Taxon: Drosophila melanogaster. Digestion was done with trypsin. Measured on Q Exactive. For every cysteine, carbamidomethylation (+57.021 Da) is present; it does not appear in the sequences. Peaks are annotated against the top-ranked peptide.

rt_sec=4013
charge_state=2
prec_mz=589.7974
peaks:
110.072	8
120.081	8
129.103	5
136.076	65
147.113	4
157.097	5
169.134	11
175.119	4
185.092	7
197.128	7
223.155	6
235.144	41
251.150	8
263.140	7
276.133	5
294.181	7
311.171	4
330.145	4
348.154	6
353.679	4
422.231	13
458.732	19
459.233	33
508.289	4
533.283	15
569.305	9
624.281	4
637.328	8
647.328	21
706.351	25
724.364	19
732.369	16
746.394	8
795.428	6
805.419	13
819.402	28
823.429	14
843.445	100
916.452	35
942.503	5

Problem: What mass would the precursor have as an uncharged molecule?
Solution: That works out to 1177.580 Da: (m/z − 1.00728) × 2.

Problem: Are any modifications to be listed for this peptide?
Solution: No.

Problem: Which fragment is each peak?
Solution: immonium F = 120.081 | y1-H2O = 129.103 | immonium Y = 136.076 | y1 = 147.113 | a2 = 235.144 | b2 = 263.140 | y2 = 294.181 | internal YPS-H2O = 330.145 | internal YPS = 348.154 | y7²⁺ = 458.732 | y4 = 569.305 | y5 = 732.369 | y6 = 819.402 | y7 = 916.452

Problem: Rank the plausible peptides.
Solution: VYPSYFQFK
Confidence: near certain
Another precursor seems to contribute: HISLGESVVPVNPNFR (3+, m/z 588.98): y1 = 175.119 | b2 = 251.150 | b5 = 508.289 | y4 = 533.283 | b6 = 637.328 | y5 = 647.328 | b7 = 724.364 | y6 = 746.394 | b8 = 823.429 | y7 = 843.445